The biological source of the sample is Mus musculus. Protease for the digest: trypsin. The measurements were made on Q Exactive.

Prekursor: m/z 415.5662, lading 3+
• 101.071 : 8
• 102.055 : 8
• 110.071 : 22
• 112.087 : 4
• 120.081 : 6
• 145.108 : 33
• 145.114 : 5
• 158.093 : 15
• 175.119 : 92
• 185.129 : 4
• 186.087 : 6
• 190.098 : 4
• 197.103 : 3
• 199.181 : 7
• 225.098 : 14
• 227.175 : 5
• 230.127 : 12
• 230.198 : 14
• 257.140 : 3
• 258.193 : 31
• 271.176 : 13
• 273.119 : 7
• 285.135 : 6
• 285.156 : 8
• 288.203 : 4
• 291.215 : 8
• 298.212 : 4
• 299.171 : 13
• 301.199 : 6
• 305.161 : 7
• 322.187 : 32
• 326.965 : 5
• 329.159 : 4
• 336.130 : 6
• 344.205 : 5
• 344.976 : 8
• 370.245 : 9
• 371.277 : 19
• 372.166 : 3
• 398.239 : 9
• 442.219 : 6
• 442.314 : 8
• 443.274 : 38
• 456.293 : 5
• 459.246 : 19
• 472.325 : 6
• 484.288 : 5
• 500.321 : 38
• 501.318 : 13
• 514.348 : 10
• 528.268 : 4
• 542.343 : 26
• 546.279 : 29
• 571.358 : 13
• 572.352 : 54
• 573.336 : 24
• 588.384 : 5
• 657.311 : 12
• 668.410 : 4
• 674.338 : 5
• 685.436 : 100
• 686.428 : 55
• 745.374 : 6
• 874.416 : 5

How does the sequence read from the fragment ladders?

The uncharged mass of the precursor at m/z 415.5662 (3+) is 1243.677 Da.

y series read C-terminus first; origin at water plus a proton (19.018):
y1 175.119: +156.101 = R
y2 322.187: +147.068 = F
y3 459.246: +137.059 = H
y4 546.279: +87.033 = S
y5 674.338: +128.059 = Q
y6 745.374: +71.036 = A
y7 874.416: +129.042 = E
Interval from the last y ion to the full peptide (MH+): 370.27 = a mass that would fit L/I + L/I, after taking off the terminal +144.10

Series: b; read from: N-terminus; start: a proton (1.007):
b1 258.193: +257.186 = L/I with the terminal +144.10
b2 371.277: +113.084 = L/I
b3 500.321: +129.044 = E
b4 571.358: +71.037 = A

The peptide comes out as (itraq4)-LLEAQSHFR, calculated mass 1243.680 Da. Caveat: nothing in these steps tells L from I.

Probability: 0.99
Fragment annotation:
  101.071 Q immonium
  102.055 E immonium
  110.071 H immonium
  112.087 R-17 immonium
  120.081 F immonium
  145.108 cleaved tag
  158.093 y1-17
  175.119 y1
  197.103 SH-28 internal
  225.098 SH internal
  230.127 y3^2
  230.198 a1
  257.140 HF-28 internal
  258.193 b1
  285.135 HF internal
  305.161 y2-17
  322.187 y2
  329.159 y5-17^2
  371.277 b2
  372.166 SHF internal
  442.219 y3-17
  459.246 y3
  472.325 a3
  500.321 b3
  528.268 y4-18
  546.279 y4
  571.358 b4
  657.311 y5-17
  674.338 y5
  745.374 y6
  874.416 y7